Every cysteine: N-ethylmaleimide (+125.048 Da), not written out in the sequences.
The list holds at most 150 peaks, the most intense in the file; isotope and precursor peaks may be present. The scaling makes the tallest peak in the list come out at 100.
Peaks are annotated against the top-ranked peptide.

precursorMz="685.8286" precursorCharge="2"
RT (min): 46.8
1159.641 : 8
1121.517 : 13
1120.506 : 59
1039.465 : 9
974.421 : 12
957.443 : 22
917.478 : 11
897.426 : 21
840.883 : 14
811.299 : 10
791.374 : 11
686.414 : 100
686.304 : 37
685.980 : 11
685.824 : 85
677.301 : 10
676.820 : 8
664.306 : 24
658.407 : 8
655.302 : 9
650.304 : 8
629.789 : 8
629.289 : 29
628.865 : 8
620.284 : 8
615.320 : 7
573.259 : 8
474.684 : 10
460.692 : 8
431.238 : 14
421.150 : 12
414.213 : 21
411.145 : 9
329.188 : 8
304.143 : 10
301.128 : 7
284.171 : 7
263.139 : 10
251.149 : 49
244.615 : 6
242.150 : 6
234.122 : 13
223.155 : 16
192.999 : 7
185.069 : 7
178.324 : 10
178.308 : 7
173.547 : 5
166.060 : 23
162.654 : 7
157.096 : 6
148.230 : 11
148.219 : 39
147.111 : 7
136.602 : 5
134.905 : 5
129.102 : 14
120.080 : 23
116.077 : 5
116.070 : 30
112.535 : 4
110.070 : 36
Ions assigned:
110.070  Imm-H
120.080  Imm-F
129.102  y1-H2O
147.111  y1
223.155  a2
251.149  b2
284.171  y2
414.213  b3
431.238  y3
620.284  y9-H2O^2+
629.289  y9^2+
629.789  y9^2+ M+1
676.820  prec-H2O^2+
685.824  prec^2+
957.443  y7
1120.506  y8
1121.517  y8 M+1
ID: IHYTYFDFHK (confidence 99%)
Modified residues: none | Chemical formula: C68H87N15O16 | Bonds covered: 6 of 9 | Measured neutral mass: 1369.643 Da

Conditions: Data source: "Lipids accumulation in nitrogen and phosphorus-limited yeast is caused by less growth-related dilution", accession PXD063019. Species listed for the study: Yarrowia lipolytica and Rhodotorula toruloides. Conditions of this sample: strain: IFO0880; material: cells; method: label-free data-dependent acquisition, Orbitrap Fusion Lumos. Cleaved with trypsin. Fragmented using HCD.